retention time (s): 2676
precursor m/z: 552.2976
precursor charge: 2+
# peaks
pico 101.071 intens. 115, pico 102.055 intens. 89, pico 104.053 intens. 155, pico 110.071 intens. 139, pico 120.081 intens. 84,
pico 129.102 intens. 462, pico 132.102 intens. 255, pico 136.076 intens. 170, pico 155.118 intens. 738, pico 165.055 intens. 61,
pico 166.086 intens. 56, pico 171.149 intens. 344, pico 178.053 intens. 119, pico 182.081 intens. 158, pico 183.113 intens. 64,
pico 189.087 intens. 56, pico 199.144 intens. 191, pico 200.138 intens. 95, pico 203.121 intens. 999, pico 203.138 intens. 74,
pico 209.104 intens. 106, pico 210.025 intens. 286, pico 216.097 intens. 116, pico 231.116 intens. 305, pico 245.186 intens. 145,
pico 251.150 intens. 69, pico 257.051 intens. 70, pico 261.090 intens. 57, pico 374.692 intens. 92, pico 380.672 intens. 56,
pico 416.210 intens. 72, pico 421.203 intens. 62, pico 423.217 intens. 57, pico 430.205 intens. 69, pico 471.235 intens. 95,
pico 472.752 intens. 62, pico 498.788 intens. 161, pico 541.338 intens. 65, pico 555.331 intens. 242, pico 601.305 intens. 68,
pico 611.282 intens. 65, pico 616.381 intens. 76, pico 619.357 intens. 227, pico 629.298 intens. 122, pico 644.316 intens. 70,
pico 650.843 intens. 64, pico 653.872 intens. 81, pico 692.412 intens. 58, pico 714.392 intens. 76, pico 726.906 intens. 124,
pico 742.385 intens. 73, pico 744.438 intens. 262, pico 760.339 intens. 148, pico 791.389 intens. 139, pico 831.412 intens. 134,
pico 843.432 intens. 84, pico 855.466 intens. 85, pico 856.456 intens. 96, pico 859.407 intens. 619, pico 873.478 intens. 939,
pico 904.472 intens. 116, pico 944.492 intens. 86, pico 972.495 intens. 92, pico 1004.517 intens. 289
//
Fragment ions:
101.071: Imm-Q
102.055: Imm-E
104.053: Imm-M
132.102: y1
203.121: a2
216.097: int. SQ
231.116: b2
245.186: y2
261.090: int. ME
421.203: b7-18^2
430.205: b7^2
616.381: y5
644.316: b5
744.438: y6
831.412: a7
855.466: y7-18
856.456: y7-17
859.407: b7
873.478: y7
944.492: a8
972.495: b8
1004.517: y8
Likeliest peptide: VMEQRSQIL
Estimated probability: 99%
Molecular formula: C46H82N14O15S | Calculated monoisotopic mass: 1102.5805 Da | Precursor error: +0.2 ppm | Matched intensity: 47% | Protein match: Solute carrier family 12 member 5 (SLC12A5, Q9H2X9) | Position in protein: 931-939 | Organism: Homo sapiens | Measured neutral mass: 1102.581 Da | Residues the ladder does not order: S6-Q7

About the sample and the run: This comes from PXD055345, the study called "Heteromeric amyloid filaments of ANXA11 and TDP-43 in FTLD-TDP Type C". The sample was sourced from Homo sapiens. Experimental condition: material: prefrontal cortex, sarkosyl-insoluble filament extract; clinical group: FTLD-TDP type C; extract: sarkosyl-insoluble, chymotrypsin digest; fraction: 2. For digestion, chymotrypsin was used. The spectra come from Q Exactive Plus, and fragmentation was by HCD.